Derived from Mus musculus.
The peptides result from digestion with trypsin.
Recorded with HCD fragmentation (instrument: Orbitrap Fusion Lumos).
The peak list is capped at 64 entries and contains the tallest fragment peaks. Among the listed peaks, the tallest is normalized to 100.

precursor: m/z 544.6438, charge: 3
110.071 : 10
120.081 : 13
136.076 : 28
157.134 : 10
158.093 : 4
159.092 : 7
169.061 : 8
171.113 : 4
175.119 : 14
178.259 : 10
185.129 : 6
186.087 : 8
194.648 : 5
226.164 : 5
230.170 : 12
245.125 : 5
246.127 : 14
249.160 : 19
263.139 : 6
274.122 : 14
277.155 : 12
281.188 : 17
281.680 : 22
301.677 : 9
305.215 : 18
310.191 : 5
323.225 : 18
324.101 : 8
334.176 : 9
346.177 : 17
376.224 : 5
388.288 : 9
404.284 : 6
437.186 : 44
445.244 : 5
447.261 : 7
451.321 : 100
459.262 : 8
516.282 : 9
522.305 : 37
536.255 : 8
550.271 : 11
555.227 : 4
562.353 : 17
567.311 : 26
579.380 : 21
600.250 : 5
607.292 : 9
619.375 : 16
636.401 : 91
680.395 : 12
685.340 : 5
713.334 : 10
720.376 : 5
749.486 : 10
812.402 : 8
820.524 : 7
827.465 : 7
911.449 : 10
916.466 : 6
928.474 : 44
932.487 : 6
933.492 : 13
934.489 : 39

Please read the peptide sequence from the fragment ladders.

With a charge of 3+, the precursor at m/z 544.6438 amounts to 1630.910 Da as a neutral molecule.

The y ions, taken from the C-terminus, build up from water plus a proton (19.018):
y1 451.321: +432.303 = K(+304.21)
y2 579.380: +128.059 = Q
y3 636.401: +57.021 = G
y4 749.486: +113.085 = L/I
y5 820.524: +71.038 = A
Gap between the last y ion and the whole peptide (MH+): 811.39 = an open gap

b series | from N-terminus | start H+ (1.007):
b2 277.155: +276.148 = tentatively L/I + Y, order unknown
b3 437.186: +160.031 = C(+57.02)
b4 550.271: +113.085 = L/I
b5 713.334: +163.063 = Y
b6 812.402: +99.068 = V

Partial sequence: <gap 276.148>C(cam)LYVALGQK(tmtpro). L = Leu or Ile.

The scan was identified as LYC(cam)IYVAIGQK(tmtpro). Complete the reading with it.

- LY: calculated 276.147, observed 276.148
Peptide mass: 1630.908 Da (calculated).

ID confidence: 99%
Peak identities: imm(Y) (136.076), internal AI-CO (157.134), internal GQ-CO (158.093), internal VA (171.113), internal AI (185.129), internal GQ (186.087), y1++ (226.164), internal C(cam)I-CO (246.127), a2 (249.160), internal YV (263.139), internal C(cam)I (274.122), b2 (277.155), y2-NH3++ (281.680), cleaved tag (305.215), y3-NH3++ (310.191), internal YC(cam) (324.101), internal YVA (334.176), internal IYV (376.224), b3 (437.186), internal IYVA (447.261), y1 (451.321), internal C(cam)IYV (536.255), b4 (550.271), y2-NH3 (562.353), y2 (579.380), internal YC(cam)IY (600.250), y3-NH3 (619.375), y3 (636.401), a5 (685.340), b5 (713.334), y4 (749.486), b6 (812.402), y5 (820.524)